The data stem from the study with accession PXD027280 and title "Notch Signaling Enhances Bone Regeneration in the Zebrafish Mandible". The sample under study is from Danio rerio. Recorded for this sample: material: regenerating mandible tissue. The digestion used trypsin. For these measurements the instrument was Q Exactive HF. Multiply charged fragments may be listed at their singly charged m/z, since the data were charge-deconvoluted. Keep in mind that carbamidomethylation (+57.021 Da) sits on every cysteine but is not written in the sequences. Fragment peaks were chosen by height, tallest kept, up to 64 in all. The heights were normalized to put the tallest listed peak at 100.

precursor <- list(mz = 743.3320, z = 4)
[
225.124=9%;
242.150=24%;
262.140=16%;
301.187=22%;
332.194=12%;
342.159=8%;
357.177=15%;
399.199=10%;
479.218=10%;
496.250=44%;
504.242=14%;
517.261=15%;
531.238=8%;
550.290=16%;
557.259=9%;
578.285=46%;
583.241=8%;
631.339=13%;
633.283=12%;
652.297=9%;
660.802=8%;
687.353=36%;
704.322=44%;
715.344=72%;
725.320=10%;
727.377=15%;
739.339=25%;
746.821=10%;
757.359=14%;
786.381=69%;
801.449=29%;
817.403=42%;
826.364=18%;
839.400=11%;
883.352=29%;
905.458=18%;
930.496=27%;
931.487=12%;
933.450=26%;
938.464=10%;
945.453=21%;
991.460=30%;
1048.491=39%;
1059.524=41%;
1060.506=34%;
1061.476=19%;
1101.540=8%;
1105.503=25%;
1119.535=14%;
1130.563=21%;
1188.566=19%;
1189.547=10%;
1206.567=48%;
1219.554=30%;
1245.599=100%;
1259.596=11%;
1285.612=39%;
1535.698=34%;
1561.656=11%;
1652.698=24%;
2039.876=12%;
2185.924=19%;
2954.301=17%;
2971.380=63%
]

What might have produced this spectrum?
HGFHVHAFGDNTNGCISAGPHFNPHDK (0.90)

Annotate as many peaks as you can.
262.14 y2; 342.16 b3; 399.20 y3; 479.22 b4; 496.25 y4; 550.29 a5; 578.29 b5; 660.80 b12^2+; 687.35 a6; 715.34 b6; 739.34 y6-H2O; 757.36 y6; 786.38 b7; 905.46 a8; 933.45 b8; 991.46 y8; 1048.49 y9; 1101.54 y10-H2O; 1105.50 b10; 1119.54 y10; 1188.57 y11-H2O; 1189.55 y11-NH3; 1206.57 y11; 1219.55 b11

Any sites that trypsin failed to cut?
Missed cleavages: none.